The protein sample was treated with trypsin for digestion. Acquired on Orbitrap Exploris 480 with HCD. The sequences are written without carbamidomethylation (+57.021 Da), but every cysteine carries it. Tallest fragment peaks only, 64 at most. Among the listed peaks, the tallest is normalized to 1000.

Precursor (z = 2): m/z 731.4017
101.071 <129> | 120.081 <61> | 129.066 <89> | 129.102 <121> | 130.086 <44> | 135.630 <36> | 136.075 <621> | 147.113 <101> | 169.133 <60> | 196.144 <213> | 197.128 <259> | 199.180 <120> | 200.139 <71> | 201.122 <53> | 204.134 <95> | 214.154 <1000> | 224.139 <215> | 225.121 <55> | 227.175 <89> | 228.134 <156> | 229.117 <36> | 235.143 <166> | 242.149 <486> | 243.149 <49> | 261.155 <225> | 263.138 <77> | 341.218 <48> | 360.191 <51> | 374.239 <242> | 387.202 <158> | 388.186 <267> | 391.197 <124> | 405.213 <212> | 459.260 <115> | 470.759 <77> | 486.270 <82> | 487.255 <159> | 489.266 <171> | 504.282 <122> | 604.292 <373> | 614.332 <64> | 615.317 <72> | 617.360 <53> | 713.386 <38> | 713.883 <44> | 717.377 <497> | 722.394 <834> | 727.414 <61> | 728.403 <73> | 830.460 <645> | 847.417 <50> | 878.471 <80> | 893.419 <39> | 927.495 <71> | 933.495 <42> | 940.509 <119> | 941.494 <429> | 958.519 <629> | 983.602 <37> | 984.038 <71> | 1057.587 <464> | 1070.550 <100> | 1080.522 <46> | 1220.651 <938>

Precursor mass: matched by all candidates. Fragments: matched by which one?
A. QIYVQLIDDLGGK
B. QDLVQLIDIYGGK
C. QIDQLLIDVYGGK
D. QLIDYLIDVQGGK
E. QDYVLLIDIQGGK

Pick A, QIYVQLIDDLGGK. Ion matches (b and y): 14 for A, 3 for B, 5 for C, 5 for D and 3 for E.

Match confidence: almost certain, 99%
Annotated peaks: a2 at 214.154; y11 at 1220.651; p-H2O++ at 722.394; y8 at 830.460; y9 at 958.519; immonium Y at 136.075; y7 at 717.377; b2 at 242.149; y10 at 1057.587; y9-NH3 at 941.494; y6 at 604.292; b3-NH3 at 388.186; y4 at 374.239; y3 at 261.155; b2-H2O at 224.139; b3 at 405.213; y5 at 489.266; int YV-CO at 235.143; b4-NH3 at 487.255; b3-H2O at 387.202; int VQ at 228.134; a1 at 101.071; int YVQ at 391.197; b4 at 504.282; y1-H2O at 129.102; int LI-CO at 199.180; y9-H2O at 940.509; y1 at 147.113; b9-H2O at 1070.550; y2 at 204.134; int LI at 227.175; b4-H2O at 486.270; y9-H2O++ at 470.759; int YV at 263.138; b6-NH3 at 728.403; b5-NH3 at 615.317; int VQ-CO at 200.139; b5-H2O at 614.332; b6-H2O at 727.414; b2-NH3 at 225.121; int ID-CO at 201.122; int VQL at 341.218; y1-NH3 at 130.086; int ID at 229.117